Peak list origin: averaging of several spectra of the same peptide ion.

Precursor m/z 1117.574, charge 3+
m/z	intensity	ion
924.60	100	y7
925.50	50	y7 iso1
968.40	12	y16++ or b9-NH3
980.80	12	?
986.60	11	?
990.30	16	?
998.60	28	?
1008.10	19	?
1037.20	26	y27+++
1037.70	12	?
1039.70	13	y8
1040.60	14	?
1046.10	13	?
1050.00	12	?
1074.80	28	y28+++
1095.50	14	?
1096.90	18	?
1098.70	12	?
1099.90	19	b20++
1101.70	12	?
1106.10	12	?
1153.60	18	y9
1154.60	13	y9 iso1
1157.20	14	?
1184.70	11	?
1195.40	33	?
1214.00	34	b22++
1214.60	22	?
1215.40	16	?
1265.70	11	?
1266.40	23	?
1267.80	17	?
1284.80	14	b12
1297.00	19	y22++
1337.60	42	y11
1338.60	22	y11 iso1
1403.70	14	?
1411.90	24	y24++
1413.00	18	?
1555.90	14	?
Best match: ELGTKDDLLEVAMELENIALNDPYFIEKK (high)
PTMs: none
Elemental formula: C150H240N34O50S
From protein: Citrate synthase (gltA, P0ABH7)
Organism: Escherichia coli

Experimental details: Sample organism: Escherichia coli. MS/MS fragmentation: CID. Fragment tolerance: 0.5 m/z.